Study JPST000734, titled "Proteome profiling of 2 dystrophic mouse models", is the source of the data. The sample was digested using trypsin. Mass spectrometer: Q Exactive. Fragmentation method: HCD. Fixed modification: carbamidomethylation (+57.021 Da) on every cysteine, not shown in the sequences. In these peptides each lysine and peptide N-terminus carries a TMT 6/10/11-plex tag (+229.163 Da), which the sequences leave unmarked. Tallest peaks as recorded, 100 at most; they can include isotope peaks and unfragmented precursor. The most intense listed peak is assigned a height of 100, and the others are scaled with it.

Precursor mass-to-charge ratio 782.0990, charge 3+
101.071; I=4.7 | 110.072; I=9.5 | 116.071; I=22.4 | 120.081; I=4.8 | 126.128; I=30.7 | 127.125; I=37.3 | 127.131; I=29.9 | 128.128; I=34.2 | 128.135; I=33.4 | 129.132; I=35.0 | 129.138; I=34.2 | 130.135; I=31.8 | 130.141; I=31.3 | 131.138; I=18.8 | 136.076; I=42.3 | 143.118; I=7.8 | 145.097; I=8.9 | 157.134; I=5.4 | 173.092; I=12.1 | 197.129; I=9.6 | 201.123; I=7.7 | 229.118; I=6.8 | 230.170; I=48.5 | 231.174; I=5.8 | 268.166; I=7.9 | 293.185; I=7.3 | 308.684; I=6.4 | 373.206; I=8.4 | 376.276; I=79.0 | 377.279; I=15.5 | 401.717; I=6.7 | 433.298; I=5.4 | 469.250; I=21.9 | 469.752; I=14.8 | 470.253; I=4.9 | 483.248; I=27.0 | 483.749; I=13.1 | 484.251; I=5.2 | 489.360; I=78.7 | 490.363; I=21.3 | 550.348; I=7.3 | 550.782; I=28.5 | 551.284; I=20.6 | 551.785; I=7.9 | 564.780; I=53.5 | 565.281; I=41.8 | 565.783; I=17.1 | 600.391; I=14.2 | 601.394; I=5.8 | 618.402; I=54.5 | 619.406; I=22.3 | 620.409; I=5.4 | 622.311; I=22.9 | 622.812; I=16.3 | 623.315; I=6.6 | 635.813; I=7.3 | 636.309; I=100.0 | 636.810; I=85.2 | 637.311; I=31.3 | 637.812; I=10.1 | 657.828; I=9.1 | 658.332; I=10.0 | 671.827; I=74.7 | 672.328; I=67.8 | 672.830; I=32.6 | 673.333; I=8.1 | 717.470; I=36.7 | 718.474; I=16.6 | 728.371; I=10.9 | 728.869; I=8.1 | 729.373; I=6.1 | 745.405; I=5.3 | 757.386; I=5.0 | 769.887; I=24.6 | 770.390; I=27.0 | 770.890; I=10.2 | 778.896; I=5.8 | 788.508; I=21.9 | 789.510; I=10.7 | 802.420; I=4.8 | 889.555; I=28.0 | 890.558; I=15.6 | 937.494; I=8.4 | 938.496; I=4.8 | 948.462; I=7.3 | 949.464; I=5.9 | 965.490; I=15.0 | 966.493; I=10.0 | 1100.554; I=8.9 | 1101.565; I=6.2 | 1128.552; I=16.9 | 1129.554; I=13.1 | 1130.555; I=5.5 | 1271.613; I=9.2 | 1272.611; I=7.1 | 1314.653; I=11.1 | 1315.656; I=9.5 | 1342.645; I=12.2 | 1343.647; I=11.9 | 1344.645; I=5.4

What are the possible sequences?
RTEEGYYE[+14.0157]AITAVELK, 90%

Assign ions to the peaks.
y1 376.276; y2 489.360; y3 618.402; y4 717.470; y5 788.508; y6 889.555; b3 2+ 308.684; b4 745.405; b4 2+ 373.206; b5 802.420; b5 2+ 401.717; b6 965.490; b6 2+ 483.248; b7 1128.552; b7 2+ 564.780; b8 1271.613; b8 2+ 636.309; b9 1342.645; b9 2+ 671.827; b10 2+ 728.371; b11 2+ 778.896; y3-H2O 600.391; b6-NH3 948.462; b11-H2O 2+ 769.887; a6 937.494; a7 1100.554; a9 1314.653; int TA-CO 145.097; int TA 173.092; int VE-CO 201.123; int VE 229.118; Y immonium 136.076; tag ion 230.170; tag reporter 126.128; tag reporter 127.125; tag reporter 127.131; tag reporter 128.128; tag reporter 128.135; tag reporter 129.132; tag reporter 129.138; tag reporter 130.135; tag reporter 130.141; tag reporter 131.138; tag ion M+1 231.174; y1 M+1 377.279; b6 2+ M+1 483.749; b6 2+ M+2 484.251; y2 M+1 490.363; b7 2+ M+1 565.281; b7 2+ M+2 565.783; y3-H2O M+1 601.394; y3 M+1 619.406; y3 M+2 620.409; b8 2+ M+1 636.810; b8 2+ M+2 637.311; b8 2+ M+3 637.812; b9 2+ M+1 672.328; b9 2+ M+2 672.830; b9 2+ M+3 673.333; y4 M+1 718.474; b10 2+ M+1 728.869; b10 2+ M+2 729.373; b11-H2O 2+ M+1 770.390; b11-H2O 2+ M+2 770.890; y5 M+1 789.510; y6 M+1 890.558; a6 M+1 938.496; b6-NH3 M+1 949.464; b6 M+1 966.493; a7 M+1 1101.565; b7 M+1 1129.554; b7 M+2 1130.555; b8 M+1 1272.611; a9 M+1 1315.656; b9 M+1 1343.647; b9 M+2 1344.645

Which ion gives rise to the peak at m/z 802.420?
The ion b5 gives the peak at m/z 802.420; it corresponds to the first 5 residues (RTEEG), charge 1+.

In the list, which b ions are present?
b3, b4, b5, b6, b7, b8, b9, b10 and b11.